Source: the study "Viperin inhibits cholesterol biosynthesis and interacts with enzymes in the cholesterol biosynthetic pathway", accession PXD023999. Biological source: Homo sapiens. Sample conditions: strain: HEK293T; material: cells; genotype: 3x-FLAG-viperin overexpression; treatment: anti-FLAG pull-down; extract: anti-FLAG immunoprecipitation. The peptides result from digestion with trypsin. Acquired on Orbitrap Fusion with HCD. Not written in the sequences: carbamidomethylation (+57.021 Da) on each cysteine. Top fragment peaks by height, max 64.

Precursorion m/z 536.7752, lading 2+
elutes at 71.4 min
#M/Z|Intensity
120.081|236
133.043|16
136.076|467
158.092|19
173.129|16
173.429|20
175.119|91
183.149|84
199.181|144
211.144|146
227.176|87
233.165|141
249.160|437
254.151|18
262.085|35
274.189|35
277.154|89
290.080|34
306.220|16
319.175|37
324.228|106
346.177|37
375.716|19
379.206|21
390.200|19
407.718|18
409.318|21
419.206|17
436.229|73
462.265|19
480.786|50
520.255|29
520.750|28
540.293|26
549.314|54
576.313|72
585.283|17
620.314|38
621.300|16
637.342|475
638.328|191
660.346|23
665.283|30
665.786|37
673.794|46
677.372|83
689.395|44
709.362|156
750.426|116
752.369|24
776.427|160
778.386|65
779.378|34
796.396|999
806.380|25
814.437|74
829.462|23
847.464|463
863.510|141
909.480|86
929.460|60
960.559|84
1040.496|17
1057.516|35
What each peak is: immonium F (120.081), immonium Y (136.076), y1-NH3 (158.092), y1 (175.119), a2 (249.160), b2 (277.154), b3-H2O (346.177), y3 (379.206), y4-NH3 (419.206), y4 (436.229), y5-NH3 (520.255), y6-H2O (620.314), y6-NH3 (621.300), y6 (638.328), y7 (709.362), y8-H2O (778.386), y8 (796.396), y9 (909.480)
Call: YLSATTGFGR [99%]
Mods: none
Chemical formula: C48H73N13O15
Precursor mass error: +0.9 ppm
Matched intensity: 48%
Bond coverage: 7 of 9
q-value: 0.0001
Source protein: 3-keto-steroid reductase/17-beta-hydroxysteroid dehydrogenase 7 (HSD17B7, P56937)
Location: 285-294
Order not shown by the fragments: F8-G9
Apparently also in the isolation window: LPLLPHEVR (2+), giving b2 (211.144), y2 (274.189), b3 (324.228), y4 (540.293), y5 (637.342), y6 (750.426), y7 (863.510), y8 (960.559)